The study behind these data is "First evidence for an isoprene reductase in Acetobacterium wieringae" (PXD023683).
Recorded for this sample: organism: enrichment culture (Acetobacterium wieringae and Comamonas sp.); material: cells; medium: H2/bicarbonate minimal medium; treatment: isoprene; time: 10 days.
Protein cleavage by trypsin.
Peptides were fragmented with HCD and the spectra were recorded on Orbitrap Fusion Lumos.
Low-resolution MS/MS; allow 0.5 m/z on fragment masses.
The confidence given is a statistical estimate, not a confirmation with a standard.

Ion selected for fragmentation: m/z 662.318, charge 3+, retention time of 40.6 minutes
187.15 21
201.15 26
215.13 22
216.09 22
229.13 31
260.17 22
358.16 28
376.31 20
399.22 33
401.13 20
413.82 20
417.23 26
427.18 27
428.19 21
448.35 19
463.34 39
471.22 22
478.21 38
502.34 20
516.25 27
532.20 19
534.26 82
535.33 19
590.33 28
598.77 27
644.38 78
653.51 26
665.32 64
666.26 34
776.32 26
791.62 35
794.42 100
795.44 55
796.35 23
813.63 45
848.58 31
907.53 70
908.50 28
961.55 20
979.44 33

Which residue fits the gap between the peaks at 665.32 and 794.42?
Gap of 129.10 observed, consistent with residue mass 129.04 for glutamate (E).

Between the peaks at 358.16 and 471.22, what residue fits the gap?
A difference of 113.06 is observed; it matches leucine or isoleucine (L/I), residue mass 113.08.

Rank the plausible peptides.
IDEISYEEVLEMASTGAK (99%)

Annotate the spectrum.
201.15 is a2 or y2-NH3; 229.13 is b2; 358.16 is b3; 376.31 is y4; 463.34 is y5; 471.22 is b4; 516.25 is y6-H2O; 534.26 is y6; 535.33 is y6 isotope; 665.32 is y7; 666.26 is y7 isotope; 776.32 is y8-H2O; 794.42 is y8; 795.44 is y8 isotope; 907.53 is y9; 908.50 is y9 isotope; 979.44 is b8

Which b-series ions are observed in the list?
b2, b3, b4 and b8.

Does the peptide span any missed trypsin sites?
There are none.

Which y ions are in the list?
y4, y5, y6, y7, y8 and y9.

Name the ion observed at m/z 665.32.
m/z 665.32 is due to y7, that is, the last 7 residues (MASTGAK), charge 1+.